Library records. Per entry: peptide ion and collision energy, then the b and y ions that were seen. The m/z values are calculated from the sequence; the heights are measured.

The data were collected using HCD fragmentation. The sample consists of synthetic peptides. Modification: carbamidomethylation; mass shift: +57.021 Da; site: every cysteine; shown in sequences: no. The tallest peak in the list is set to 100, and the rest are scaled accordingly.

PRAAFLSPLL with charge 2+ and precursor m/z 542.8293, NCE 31
132.102 9 y1
245.186 9 y2
254.161 3 b2
342.239 35 y3
372.214 9 b7 2+
396.235 3 b4
420.740 40 b8 2+
429.271 6 y4
543.304 13 b5
656.388 20 b6
743.420 100 b7
953.557 20 b9

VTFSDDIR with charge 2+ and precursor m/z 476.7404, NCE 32
175.119 11 y1
201.123 28 b2
288.203 96 y2
376.682 3 y6 2+
403.230 15 y3
518.257 12 y4
550.251 1 b5
605.289 61 y5
752.357 100 y6
853.405 40 y7

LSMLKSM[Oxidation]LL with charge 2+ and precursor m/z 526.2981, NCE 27
132.102 27 y1
201.123 61 b2
245.186 21 y2
332.164 15 b3
392.221 2 y3
404.209 21 b7 2+
426.240 16 y7 2+
445.248 5 b4
460.751 16 b8 2+
469.756 4 y8 2+
479.253 7 y4
607.348 39 y5
660.375 3 b6
720.432 59 y6
807.410 51 b7
851.473 100 y7
920.494 43 b8
938.505 97 y8

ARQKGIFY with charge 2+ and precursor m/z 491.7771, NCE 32
182.081 41 y1
228.146 10 b2
271.164 6 b5 2+
327.706 20 b6 2+
329.150 76 y2
356.204 7 b3
401.240 27 b7 2+
484.299 31 b4
541.320 43 b5
654.405 100 b6
755.409 2 y6
801.473 22 b7

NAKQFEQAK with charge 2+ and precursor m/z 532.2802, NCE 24
147.113 31 y1
186.087 22 b2
218.150 18 y2
314.182 14 b3
346.208 14 y3
423.709 5 b7 2+
439.740 100 y7 2+
442.241 20 b4
475.251 56 y4
622.320 43 y5
718.352 11 b6
750.378 92 y6
846.410 11 b7
878.473 45 y7
917.448 15 b8

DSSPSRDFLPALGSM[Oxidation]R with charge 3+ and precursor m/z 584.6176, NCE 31
175.119 4 y1
203.066 4 b2
290.150 3 y5 2+
374.195 100 y7 2+
409.186 6 y3
446.693 6 b8 2+
466.208 55 y4
503.235 5 b9 2+
551.762 7 b10 2+
579.292 46 y5
587.280 2 b11 2+
650.329 30 y6
731.877 17 y13 2+
745.311 13 b7
747.382 86 y7
775.393 10 y14 2+
892.380 61 b8
1005.464 85 b9
1173.553 14 b11

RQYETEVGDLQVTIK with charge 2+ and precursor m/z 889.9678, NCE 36
147.113 23 y1
260.197 14 y2
285.167 1 b2
361.245 18 y3
448.230 2 b3
453.719 6 b7 2+
460.313 9 y4
482.230 3 b8 2+
539.744 8 b9 2+
577.273 26 b4
588.372 2 y5
596.286 3 b10 2+
660.315 3 b11 2+
678.321 5 b5
701.456 3 y6
709.849 2 b12 2+
760.373 1 b13 2+
807.363 37 b6
906.432 17 b7
963.453 8 b8
1078.480 100 b9
1191.564 26 b10
1319.623 19 b11
1418.691 4 b12
1519.739 3 b13